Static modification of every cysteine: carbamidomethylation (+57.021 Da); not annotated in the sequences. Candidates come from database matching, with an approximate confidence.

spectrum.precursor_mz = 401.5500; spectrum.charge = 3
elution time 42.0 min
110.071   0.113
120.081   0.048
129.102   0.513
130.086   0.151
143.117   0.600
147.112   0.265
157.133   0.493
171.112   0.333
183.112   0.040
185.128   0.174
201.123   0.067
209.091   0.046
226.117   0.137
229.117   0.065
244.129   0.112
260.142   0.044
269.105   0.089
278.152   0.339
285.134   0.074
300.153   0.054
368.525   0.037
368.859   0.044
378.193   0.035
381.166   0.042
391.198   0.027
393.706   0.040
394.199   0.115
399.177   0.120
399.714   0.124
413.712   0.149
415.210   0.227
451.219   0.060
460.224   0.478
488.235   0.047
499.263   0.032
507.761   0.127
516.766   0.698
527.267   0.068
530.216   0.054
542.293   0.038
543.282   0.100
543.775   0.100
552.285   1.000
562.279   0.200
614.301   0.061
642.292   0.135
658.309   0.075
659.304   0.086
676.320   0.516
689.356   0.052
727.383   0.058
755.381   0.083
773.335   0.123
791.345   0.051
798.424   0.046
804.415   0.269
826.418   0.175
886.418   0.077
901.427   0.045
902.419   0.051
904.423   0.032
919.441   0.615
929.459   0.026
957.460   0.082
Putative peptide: VALDKNFHMK
Match confidence: 0.99
Elemental formula: C54H87N15O14S
Calculated mass: 1201.6278 Da
Error: +0.3 ppm
Share of listed intensity explained: 82%
Backbone bonds with an ion: 9 of 9
Protein: Zyxin (ZYX, Q15942)
Residues: 524-533
Species: Homo sapiens
Precursor neutral mass: 1201.628 Da
Order taken from the database: none
Identified fragments:
552.285 → y9²⁺
516.766 → y8²⁺
919.441 → y7
143.117 → a2
676.320 → y5
129.102 → y1-H2O
157.133 → AL-CO internal
460.224 → y7²⁺
278.152 → y2
171.112 → b2
804.415 → y6
147.112 → y1
415.210 → y3
562.279 → y4
185.128 → AL internal
130.086 → y1-NH3
507.761 → y8-H2O²⁺
399.177 → NFH internal
394.199 → y6-NH3²⁺
110.071 → imm(H)
244.129 → DK internal
543.282 → y9-H2O²⁺
543.775 → y9-NH3²⁺
269.105 → HM internal
285.134 → FH internal
527.267 → KNFH internal
201.123 → LD-CO internal
229.117 → LD internal
451.219 → y7-H2O²⁺
300.153 → ALD internal
530.216 → NFHM internal
902.419 → y7-NH3
120.081 → imm(F)
901.427 → y7-H2O
260.142 → y2-H2O
368.859 → y9³⁺ iso1
368.525 → y9³⁺

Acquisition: The sample analysed here came from Homo sapiens. The spectra were recorded with HCD fragmentation.